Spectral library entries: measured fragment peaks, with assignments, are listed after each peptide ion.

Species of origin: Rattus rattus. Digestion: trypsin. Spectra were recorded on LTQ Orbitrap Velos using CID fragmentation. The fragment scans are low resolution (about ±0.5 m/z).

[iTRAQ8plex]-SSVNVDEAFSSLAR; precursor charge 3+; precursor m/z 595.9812
246.2 ... 13 <y2>
359.3 ... 13 <y3>
396.4 ... 14
420.5 ... 9
438.1 ... 14
446.4 ... 30 <y4>
451.4 ... 100 <a2>
452.4 ... 27
453.6 ... 8
473.5 ... 31
497.3 ... 8
508.7 ... 9
509.5 ... 12 <b7-H2O 2+>
518.3 ... 39 <b7 2+>
533.3 ... 52 <y5>
534.3 ... 11 <y5 13C>
537.6 ... 24
538.5 ... 11
550.4 ... 12 <a3>
553.9 ... 53 <b8 2+>
564.4 ... 28
565.5 ... 14
611.2 ... 38
612.0 ... 17
627.5 ... 30 <b9 2+>
644.5 ... 13
662.2 ... 14
667.6 ... 15
670.8 ... 25
671.4 ... 12
680.5 ... 52 <y6>
681.4 ... 14 <y6 13C>
692.5 ... 22 <b4>
696.6 ... 19
705.6 ... 11 <b11-H2O 2+>
711.5 ... 12
712.5 ... 7
740.9 ... 18
741.7 ... 11
751.5 ... 21 <y7>
752.6 ... 7 <y7 13C>
761.8 ... 35
762.5 ... 22
768.5 ... 24
769.5 ... 16
770.7 ... 10
771.5 ... 8
782.9 ... 12
783.8 ... 23
784.7 ... 12
791.5 ... 23 <b5>
806.7 ... 22 <b13 2+>
839.6 ... 9
860.4 ... 11
874.6 ... 12
875.6 ... 8
906.6 ... 7 <b6>
916.9 ... 12
945.6 ... 15
946.7 ... 15
995.6 ... 10 <y9>
1016.8 ... 8
1017.7 ... 13
1106.6 ... 14 <b8>
Probability: 99%

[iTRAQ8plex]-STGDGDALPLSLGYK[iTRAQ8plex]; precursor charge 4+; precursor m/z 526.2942
147.2 ... 18
159.1 ... 20
161.1 ... 10
163.2 ... 9
165.0 ... 10
173.0 ... 100
173.7 ... 35
175.2 ... 31
176.2 ... 15
183.1 ... 34
193.2 ... 27
201.2 ... 37
211.1 ... 17
219.3 ... 21
221.2 ... 26
253.3 ... 8
258.2 ... 14
266.7 ... 12
280.3 ... 52
281.2 ... 11
292.3 ... 9
298.3 ... 31
300.4 ... 14
305.4 ... 14
309.5 ... 9
323.5 ... 16
374.3 ... 9
392.4 ... 22 <b1>
401.3 ... 10
407.4 ... 28
411.3 ... 15
436.3 ... 26
451.5 ... 78 <y1>
452.4 ... 10 <y1 13C>
453.2 ... 7
468.3 ... 39
469.3 ... 8
475.4 ... 22 <b2-H2O>
493.4 ... 16 <b2>
494.3 ... 14
530.2 ... 9
534.4 ... 20
541.3 ... 28 <y7 2+>
542.4 ... 10
578.6 ... 13
595.5 ... 8
604.4 ... 38
614.5 ... 59 <y2>
615.6 ... 12 <y2 13C>
630.4 ... 23
650.2 ... 7
670.5 ... 15
671.5 ... 88 <y3>
672.5 ... 8 <y3 13C>
673.4 ... 15
691.0 ... 27 <y10 2+>
748.5 ... 19
801.7 ... 13
836.4 ... 12
891.4 ... 10
908.6 ... 20 <b7>
909.5 ... 16
986.8 ... 11
1021.6 ... 13 <b8>
Probability: 99%

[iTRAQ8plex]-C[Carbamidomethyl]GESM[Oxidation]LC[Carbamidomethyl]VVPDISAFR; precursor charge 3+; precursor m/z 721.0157
403.4 ... 14 <y7 2+>
434.4 ... 3
443.4 ... 2
451.4 ... 5
452.9 ... 8 <y8 2+>
455.6 ... 3
465.2 ... 6 <b1>
480.3 ... 5 <y4>
481.4 ... 2 <y4 13C>
499.8 ... 8 <b6 2+>
508.3 ... 8
534.3 ... 16
561.5 ... 3
564.5 ... 3
565.6 ... 3
580.0 ... 20 <b7 2+>
582.2 ... 2
583.9 ... 43
584.8 ... 3
593.4 ... 5 <y5>
607.3 ... 3
615.5 ... 4
626.0 ... 2
629.5 ... 34 <b8 2+>
630.4 ... 4
639.1 ... 3 <y11 2+>
651.4 ... 5 <b3>
664.9 ... 4
670.2 ... 2
679.1 ... 49 <b9 2+>
679.9 ... 7
767.2 ... 2
805.5 ... 100 <y7>
806.5 ... 37 <y7 13C>
807.6 ... 5
841.7 ... 5
885.3 ... 11 <b5>
886.4 ... 3 <b5 13C>
891.5 ... 2
892.6 ... 2
904.6 ... 19 <y8>
905.6 ... 8 <y8 13C>
909.7 ... 6
910.7 ... 4
929.3 ... 2
930.3 ... 2
998.5 ... 6 <b6>
999.5 ... 2 <b6 13C>
1003.6 ... 7 <y9>
1004.6 ... 5 <y9 13C>
1008.6 ... 3
1009.5 ... 2
1067.6 ... 5
1068.7 ... 3
1158.5 ... 4 <b7>
1159.6 ... 2 <b7 13C>
1163.5 ... 2
1250.6 ... 2
1251.6 ... 2
1252.6 ... 2
1257.6 ... 5 <b8>
1258.6 ... 3 <b8 13C>
1356.6 ... 8 <b9>
1357.6 ... 5 <b9 13C>
Probability: 99%